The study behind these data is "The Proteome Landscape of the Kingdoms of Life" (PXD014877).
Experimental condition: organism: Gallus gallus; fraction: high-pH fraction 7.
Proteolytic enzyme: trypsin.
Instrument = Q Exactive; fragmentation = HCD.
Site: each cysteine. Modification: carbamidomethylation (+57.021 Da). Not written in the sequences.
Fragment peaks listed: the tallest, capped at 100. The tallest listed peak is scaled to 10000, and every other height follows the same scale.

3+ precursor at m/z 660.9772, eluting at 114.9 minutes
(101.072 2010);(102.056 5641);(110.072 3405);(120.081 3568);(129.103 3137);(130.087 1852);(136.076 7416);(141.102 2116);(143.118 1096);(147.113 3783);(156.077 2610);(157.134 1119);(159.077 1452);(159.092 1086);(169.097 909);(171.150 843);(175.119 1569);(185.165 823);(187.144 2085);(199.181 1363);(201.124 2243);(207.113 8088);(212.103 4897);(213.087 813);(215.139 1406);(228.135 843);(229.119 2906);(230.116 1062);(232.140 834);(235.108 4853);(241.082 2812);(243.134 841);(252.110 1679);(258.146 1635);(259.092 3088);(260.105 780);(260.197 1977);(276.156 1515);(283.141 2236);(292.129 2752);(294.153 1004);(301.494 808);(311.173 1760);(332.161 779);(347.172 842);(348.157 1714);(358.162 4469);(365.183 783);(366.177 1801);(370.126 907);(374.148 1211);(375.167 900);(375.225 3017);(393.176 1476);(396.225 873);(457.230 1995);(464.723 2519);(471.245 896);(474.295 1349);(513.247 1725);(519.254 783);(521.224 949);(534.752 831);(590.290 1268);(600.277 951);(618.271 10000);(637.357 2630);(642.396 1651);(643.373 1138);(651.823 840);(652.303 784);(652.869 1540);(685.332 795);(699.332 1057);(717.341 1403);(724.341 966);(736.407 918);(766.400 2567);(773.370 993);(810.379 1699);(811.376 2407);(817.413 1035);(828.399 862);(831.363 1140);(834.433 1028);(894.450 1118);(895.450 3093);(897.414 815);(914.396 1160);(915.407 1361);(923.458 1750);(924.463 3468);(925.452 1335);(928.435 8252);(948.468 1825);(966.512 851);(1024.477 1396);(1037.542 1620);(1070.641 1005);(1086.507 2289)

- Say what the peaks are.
  102.056 imm. E | 129.103 y_1-H2O | 130.087 y_1-NH3 | 136.076 imm. Y | 147.113 y_1 | 201.124 a_2 | 229.119 b_2 | 258.146 y_2-H2O | 276.156 y_2 | 358.162 b_3 | 375.225 y_3 | 457.230 b_4 | 471.245 int(EEVL) | 474.295 y_4 | 521.224 int(EEYV) | 637.357 y_5 | 766.400 y_6 | 828.399 b_7 | 895.450 y_7 | 1024.477 y_8

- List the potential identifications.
  VEEVLEEEEEEYVVEK
Estimated confidence: 99%
Likely co-fragmented peptide: NPAILSAASFDGR (2+), giving 175.119 y_1 | 212.103 b_2 | 232.140 y_2 | 283.141 b_3 | 396.225 b_4 | 652.303 y_6 | 810.379 y_8 | 923.458 y_9